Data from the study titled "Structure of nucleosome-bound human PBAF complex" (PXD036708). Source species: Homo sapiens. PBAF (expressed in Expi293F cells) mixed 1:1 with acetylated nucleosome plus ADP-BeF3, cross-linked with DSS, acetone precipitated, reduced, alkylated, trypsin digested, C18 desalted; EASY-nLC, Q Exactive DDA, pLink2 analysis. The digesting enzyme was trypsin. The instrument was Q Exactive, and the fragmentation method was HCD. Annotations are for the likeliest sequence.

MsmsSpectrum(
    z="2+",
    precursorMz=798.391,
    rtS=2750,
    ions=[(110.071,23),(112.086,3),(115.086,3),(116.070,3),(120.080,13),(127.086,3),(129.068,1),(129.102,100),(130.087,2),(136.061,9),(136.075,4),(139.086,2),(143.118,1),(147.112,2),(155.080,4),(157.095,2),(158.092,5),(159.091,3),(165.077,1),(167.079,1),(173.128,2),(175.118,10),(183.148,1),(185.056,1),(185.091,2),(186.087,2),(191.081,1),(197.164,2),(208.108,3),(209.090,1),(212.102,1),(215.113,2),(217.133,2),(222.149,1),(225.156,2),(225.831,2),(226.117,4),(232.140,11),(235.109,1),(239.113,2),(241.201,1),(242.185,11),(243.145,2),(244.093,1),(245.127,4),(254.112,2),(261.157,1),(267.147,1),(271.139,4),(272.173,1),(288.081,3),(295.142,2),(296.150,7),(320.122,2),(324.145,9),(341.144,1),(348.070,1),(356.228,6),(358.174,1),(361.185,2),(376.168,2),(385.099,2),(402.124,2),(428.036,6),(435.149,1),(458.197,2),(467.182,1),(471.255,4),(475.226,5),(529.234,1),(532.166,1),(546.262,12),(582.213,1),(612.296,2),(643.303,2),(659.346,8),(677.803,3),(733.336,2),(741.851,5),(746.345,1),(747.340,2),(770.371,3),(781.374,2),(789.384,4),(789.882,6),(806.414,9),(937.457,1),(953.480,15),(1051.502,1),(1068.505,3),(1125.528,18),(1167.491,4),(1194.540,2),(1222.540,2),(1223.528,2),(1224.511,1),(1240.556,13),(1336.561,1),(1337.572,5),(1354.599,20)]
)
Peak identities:
m/z 175.118: y1 +R
m/z 232.140: y2 +G
m/z 361.185: y3 +E
m/z 475.226: y4 +N
m/z 546.262: y5 +A
m/z 659.346: y6 +I
m/z 806.414: y7 +F
m/z 953.480: y8 +F
m/z 1068.505: y9 +D
m/z 1125.528: y10 +G
m/z 1240.556: y11 +N(deam)
m/z 1354.599: y12 +N
m/z 677.803: y12(2+)
m/z 741.851: y13(2+) +K
m/z 242.185: b2 +LK
m/z 356.228: b3 +N
m/z 471.255: b4 +N(deam)
m/z 643.303: b6 +GD
m/z 158.092: y1-NH3
m/z 215.113: y2-NH3
m/z 458.197: y4-NH3
m/z 529.234: y5-NH3
m/z 1222.540: y11-H2O
m/z 1223.528: y11-NH3
m/z 1337.572: y12-NH3
m/z 733.336: y13-NH3(2+)
m/z 225.156: b2-NH3
m/z 789.384: parent-H2O(2+)
m/z 789.882: parent-NH3(2+)
m/z 186.087: int. AN
m/z 243.145: int. KN
m/z 244.093: int. NE
m/z 261.157: int. FI
m/z 267.147: int. FF-CO
m/z 288.081: int. N(deam)GD
m/z 295.142: int. FF
m/z 320.122: int. GDF
m/z 358.174: int. KNN(deam)
m/z 402.124: int. NN(deam)GD
m/z 435.149: int. N(deam)GDF
m/z 112.086: immonium R-NH3
m/z 120.080: immonium F
Peptide call: LKNN(deam)GDFFIANEGR
Assignment confidence: 99%
Modifications: deamidation on N4 | Formula: C70H106N20O23 | Theoretical neutral mass: 1594.7740 Da | Intensity explained: 47% | Bonds covered: 13 of 13 | Measured neutral mass: 1594.767 Da | Order not fixed by the main ion series: none